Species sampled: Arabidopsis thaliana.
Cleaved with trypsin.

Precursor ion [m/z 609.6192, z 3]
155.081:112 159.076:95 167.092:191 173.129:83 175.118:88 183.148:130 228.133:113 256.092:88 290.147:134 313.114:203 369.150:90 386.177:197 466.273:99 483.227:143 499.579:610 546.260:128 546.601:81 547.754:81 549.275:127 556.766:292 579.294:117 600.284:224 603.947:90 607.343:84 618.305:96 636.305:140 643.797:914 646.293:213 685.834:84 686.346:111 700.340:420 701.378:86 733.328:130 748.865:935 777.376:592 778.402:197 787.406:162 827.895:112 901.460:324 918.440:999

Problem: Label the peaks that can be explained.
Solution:
175.12,y1 +R
549.28,y5
918.44,y9
556.77,y10++ +H[+57.0215]
600.28,y11++ +S
643.80,y12++ +S
700.34,y13++ +I
748.87,y14++ +P
777.38,y15++ +G
827.90,y16++ +T
547.75,y10-H2O++
256.09,b3-H2O
313.11,b4-H2O
603.95,prec-NH3+++
155.08,internal GP
159.08,internal TG
369.15,internal SSH[+57.0215]

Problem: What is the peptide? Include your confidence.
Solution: GDTGPISSH[+57.0215]PNSAGGYPR (confidence 90%)

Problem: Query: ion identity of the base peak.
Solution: Identity of m/z 918.440: y9 - the last 9 residues (PNSAGGYPR), charge 1+.

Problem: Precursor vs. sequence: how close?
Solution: Computed m/z 609.6187, giving +0.8 ppm error.